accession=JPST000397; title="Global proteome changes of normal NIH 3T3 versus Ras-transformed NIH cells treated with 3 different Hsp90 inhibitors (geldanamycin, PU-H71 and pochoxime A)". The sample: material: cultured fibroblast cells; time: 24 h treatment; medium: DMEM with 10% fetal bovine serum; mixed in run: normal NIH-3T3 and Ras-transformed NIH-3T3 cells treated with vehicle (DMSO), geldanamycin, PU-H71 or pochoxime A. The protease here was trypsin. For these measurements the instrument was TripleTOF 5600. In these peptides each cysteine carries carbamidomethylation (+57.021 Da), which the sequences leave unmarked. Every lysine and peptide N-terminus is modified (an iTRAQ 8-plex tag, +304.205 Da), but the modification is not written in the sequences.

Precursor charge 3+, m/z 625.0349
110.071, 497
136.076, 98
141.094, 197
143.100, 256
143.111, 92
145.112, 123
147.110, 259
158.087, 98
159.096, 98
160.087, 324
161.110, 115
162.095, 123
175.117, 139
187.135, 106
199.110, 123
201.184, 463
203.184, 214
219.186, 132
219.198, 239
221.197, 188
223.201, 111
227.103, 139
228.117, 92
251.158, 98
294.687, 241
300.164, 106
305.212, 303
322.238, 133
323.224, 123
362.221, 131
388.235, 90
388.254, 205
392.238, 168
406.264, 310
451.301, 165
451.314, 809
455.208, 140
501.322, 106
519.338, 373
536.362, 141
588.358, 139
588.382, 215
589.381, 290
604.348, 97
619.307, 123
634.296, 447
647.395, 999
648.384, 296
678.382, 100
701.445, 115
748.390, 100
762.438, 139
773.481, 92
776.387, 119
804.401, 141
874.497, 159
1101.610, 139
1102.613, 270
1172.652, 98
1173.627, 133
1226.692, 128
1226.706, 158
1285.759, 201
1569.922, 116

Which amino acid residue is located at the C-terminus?
Lysine [K].

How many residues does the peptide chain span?
Residue count: 11.

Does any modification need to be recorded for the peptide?
None.

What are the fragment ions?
{"110.071": "H immonium", "294.687": "y2++", "305.212": "intact tag", "406.264": "b1", "451.314": "y1", "519.338": "b2", "588.382": "y2", "647.395": "b3", "1101.610": "b7", "1172.652": "b8", "1226.706": "y8"}

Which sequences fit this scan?
TLQPELDALHK
Confidence: 99%
Alternatives: none close

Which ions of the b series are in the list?
b1, b2, b3, b7 and b8.

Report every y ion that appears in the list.
y1, y2 and y8.

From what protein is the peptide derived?
Golgb1 protein (Golgb1, B2RWW2), residues 1378 to 1388.

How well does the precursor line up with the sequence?
Expected m/z 625.0383; deviation -5.4 ppm.